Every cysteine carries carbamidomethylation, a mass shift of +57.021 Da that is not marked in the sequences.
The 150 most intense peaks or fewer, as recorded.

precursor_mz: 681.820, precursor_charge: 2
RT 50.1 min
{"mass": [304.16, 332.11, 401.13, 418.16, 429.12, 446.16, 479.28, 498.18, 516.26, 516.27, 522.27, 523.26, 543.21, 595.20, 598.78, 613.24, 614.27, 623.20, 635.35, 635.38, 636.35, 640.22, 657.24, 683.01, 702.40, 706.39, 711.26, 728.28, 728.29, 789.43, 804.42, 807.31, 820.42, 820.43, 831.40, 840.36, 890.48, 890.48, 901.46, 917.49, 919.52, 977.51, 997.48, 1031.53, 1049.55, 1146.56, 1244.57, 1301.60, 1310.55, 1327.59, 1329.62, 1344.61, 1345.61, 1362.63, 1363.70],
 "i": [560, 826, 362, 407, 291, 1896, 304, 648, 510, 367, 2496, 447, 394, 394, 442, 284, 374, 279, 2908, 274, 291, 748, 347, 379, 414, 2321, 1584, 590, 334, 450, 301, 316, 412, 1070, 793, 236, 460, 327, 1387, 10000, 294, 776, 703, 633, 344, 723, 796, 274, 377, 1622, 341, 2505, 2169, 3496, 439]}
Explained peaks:
304.16: y2
522.27: y4
635.35: y5
706.39: y6
820.43: y7
917.49: y8
1031.53: y9
516.27: y9^2
1146.56: y10
332.11: b3
446.16: b4
543.21: b5
657.24: b6
728.29: b7
1244.57: y11-17
429.12: b4-17
640.22: b6-17
711.26: b7-17
418.16: a4
1362.63: p
636.35: y5 M+1
Peptide matches:
1) TDDNPNALAFER [firm]
PTMs: none
Elemental formula: C57H87N17O22
Calculated monoisotopic mass: 1361.6212 Da
Explained intensity: 62%
Order not fixed by the main ion series: T1-D2, A9-F10, E11-R12

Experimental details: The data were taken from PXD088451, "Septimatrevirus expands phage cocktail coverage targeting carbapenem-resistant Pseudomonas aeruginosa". Enzyme: trypsin. MS instrument: timsTOF HT.